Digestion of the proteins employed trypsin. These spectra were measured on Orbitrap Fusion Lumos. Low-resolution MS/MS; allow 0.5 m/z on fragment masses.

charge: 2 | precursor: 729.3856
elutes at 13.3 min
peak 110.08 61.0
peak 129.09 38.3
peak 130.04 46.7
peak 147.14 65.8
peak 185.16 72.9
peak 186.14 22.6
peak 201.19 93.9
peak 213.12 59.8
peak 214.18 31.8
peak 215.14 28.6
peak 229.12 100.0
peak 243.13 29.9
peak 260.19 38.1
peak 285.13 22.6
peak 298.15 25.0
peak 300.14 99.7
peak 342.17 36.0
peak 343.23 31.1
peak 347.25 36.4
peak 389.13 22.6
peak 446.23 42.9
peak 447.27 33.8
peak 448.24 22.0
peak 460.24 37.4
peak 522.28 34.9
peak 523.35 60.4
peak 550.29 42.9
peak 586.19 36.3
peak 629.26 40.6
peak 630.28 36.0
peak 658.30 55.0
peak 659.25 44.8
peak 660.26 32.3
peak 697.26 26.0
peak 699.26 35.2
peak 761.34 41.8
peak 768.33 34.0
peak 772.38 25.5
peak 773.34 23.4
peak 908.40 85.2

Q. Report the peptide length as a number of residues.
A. A total of 13 residues.

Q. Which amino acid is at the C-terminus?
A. K = lysine.

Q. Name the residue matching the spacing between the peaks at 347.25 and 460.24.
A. Measured gap 112.99 versus residue mass 113.08: a match to leucine or isoleucine (L/I).

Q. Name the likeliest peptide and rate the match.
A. DLALHFADDISIK (prob. 0.99)

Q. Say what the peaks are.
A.
ion	m/z
Imm-H	110.08
y1-H2O	129.09
y1	147.14
a2	201.19
b2	229.12
y2-NH3	243.13
y2	260.19
b3	300.14
y3	347.25
y4	460.24
a5	522.28
y9^2+	523.35
b5	550.29
b6	697.26
y7	761.34
b7	768.33
y8	908.40

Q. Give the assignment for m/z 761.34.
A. What appears at m/z 761.34 is y7, namely the last 7 residues (ADDISIK), charge 1+.

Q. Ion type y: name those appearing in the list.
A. y1, y2, y3, y4, y7, y8 and y9.